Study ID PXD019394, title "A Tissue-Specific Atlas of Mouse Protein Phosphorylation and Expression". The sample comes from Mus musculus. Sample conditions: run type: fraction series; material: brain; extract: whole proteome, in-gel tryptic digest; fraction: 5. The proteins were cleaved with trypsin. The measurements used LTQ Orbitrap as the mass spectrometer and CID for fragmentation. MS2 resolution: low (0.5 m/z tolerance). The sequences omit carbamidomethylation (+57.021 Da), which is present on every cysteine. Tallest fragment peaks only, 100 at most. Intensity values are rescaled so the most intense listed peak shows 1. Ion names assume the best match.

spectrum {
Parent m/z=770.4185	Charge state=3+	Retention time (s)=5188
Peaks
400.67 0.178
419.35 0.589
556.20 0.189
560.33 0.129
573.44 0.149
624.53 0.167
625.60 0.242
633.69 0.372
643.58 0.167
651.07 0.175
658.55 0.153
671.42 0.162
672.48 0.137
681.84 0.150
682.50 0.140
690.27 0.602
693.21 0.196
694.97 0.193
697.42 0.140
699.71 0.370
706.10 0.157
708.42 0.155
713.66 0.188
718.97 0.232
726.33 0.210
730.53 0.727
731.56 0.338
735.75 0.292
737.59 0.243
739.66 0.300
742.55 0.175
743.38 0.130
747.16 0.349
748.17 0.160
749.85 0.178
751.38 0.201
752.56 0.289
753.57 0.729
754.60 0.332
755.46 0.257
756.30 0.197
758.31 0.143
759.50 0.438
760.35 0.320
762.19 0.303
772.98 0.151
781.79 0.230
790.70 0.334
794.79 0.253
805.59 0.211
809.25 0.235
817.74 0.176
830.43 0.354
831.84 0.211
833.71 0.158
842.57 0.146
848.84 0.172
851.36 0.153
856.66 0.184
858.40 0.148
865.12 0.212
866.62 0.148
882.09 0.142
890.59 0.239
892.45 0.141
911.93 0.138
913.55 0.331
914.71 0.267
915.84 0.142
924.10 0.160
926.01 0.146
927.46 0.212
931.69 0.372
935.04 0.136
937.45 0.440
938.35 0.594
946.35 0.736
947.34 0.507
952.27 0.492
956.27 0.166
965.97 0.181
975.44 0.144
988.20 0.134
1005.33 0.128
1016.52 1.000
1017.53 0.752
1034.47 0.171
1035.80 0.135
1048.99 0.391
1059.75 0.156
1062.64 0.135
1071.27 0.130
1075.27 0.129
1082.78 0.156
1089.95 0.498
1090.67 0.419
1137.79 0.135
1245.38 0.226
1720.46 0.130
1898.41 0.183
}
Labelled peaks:
m/z 419.35: y3
m/z 730.53: y6
m/z 817.74: y7
m/z 931.69: y8
m/z 952.27: y16^2
m/z 690.27: b11^2
m/z 747.16: b12^2
m/z 790.70: b13^2
m/z 946.35: b16^2
m/z 624.53: b10-H2O^2
m/z 633.69: b10^2 or y5
m/z 731.56: y6+i
Hits:
1. KMFENEFLLLLNSPTIPFR (secure)
Precursor error: +2.0 ppm
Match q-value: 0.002
Protein match: Active breakpoint cluster region-related protein (Abr, Q5SSL4)
Location: 410-428
Organism: Mus musculus
Residues whose order the peaks leave open: K1-F3, E4-L11, P14-I16, P17-R19